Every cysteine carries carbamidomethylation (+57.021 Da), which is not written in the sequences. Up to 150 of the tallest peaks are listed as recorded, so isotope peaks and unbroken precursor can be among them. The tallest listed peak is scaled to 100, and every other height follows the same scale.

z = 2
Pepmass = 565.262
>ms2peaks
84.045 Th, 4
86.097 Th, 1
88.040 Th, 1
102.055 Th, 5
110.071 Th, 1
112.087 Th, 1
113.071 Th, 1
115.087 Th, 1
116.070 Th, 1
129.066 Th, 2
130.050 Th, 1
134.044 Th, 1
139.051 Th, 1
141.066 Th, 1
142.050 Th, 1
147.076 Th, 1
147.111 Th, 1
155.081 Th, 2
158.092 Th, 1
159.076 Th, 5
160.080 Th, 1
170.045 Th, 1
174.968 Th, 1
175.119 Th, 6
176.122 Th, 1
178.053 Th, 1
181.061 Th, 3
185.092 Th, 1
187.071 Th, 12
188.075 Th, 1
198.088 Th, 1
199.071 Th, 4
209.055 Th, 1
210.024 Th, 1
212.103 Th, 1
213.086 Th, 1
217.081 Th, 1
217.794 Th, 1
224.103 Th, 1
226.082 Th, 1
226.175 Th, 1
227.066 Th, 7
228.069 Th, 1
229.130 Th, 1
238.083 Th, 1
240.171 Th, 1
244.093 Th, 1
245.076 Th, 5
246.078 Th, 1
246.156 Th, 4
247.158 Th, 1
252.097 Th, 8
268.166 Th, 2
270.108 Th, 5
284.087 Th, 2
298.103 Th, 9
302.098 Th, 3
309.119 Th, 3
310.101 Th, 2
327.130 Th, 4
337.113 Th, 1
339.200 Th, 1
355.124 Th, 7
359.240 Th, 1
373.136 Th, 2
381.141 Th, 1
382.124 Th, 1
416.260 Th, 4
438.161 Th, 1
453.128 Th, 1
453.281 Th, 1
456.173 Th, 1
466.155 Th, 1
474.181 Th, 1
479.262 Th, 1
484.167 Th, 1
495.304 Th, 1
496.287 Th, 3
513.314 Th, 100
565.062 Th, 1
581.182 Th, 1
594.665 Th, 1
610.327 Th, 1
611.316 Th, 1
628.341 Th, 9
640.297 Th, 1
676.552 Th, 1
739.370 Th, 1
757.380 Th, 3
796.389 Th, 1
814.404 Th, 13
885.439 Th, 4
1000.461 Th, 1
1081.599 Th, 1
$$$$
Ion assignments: y1 at 175.119; y2 at 246.156; y3 at 359.240; y4 at 416.260; y5 at 513.314; y6 at 628.341; y7 at 757.380; y8 at 814.404; y9 at 885.439; y10 at 1000.461; b2 at 245.076; b4 at 373.136; y1-NH3 at 158.092; y2-NH3 at 229.130; y5-NH3 at 496.287; y6-H2O at 610.327; y6-NH3 at 611.316; y7-H2O at 739.370; y8-H2O at 796.389; b2-H2O at 227.066; b3-H2O at 298.103; b4-H2O at 355.124; b5-H2O at 484.167; a1 at 102.055; a2 at 217.081; int. AG at 129.066; int. PG at 155.081; int. N(+0.98)A-CO at 159.076; int. DP-CO at 185.092; int. N(+0.98)A at 187.071; int. DP at 213.086; int. N(+0.98)AG at 244.093; int. PGL at 268.166; int. DPG at 270.108; int. GED-H2O at 284.087; int. GED at 302.098; int. PGLA at 339.200; immonium E-H2O at 84.045; immonium L/I at 86.097; immonium D at 88.040; immonium R-NH3 at 112.087; int. N(+0.98)A-CO M+1 at 160.080; y1 M+1 at 176.122; int. N(+0.98)A M+1 at 188.075; b2-H2O M+1 at 228.069; b2 M+1 at 246.078; y2 M+1 at 247.158
What it could be:
- EN(+0.98)AGEDPGLAR (prob. 95%)
Modifications: deamidation on N2 | Monoisotopic mass: 1128.5047 Da | Bonds covered: 10 of 10 | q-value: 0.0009 | From protein: Dermcidin (DCD, P81605) | Location: 43-53 | Species: Homo sapiens | Neutral mass: 1128.509 Da | Order not shown by the fragments: none

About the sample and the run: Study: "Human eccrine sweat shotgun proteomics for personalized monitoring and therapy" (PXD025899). Species of origin: Homo sapiens. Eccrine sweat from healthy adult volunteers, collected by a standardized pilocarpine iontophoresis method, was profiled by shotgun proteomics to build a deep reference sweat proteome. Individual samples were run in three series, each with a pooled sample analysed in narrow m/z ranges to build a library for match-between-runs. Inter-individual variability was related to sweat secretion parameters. The digest was prepared with trypsin. Tandem mass spectra were obtained on Q Exactive Plus. Processing: isotope clusters collapsed and converted to charge 1; other peaks left as measured.